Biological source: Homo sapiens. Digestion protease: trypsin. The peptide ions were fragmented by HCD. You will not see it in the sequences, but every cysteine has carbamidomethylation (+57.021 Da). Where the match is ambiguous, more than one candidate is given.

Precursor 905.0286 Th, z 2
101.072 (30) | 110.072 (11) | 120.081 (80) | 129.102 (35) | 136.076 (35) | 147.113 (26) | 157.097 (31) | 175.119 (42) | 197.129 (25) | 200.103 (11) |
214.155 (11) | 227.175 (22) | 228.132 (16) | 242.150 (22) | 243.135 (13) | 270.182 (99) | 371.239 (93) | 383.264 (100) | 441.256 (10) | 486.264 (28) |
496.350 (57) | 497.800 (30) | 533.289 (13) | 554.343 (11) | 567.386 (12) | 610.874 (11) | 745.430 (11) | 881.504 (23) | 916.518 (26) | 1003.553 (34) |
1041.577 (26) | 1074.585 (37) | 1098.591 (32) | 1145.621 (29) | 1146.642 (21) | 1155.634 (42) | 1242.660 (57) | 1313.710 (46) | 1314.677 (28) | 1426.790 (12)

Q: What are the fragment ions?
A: {"y1": 175.119, "y4": 533.289, "y6": 745.430, "y9": 1041.577, "y10": 1098.591, "y11": 1155.634, "y12": 1242.660, "y13": 1313.710, "y14": 1426.790, "b1": 157.097, "b2": 270.182, "b3": 383.264, "b4": 496.350, "b5": 567.386, "a1": 129.102, "internal-QA": 200.103, "internal-II": 227.175, "internal-NI": 228.132, "imm(Q)": 101.072}

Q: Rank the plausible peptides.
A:
1. (+43.01)-LIILASGGPQALVNIMR (0.99)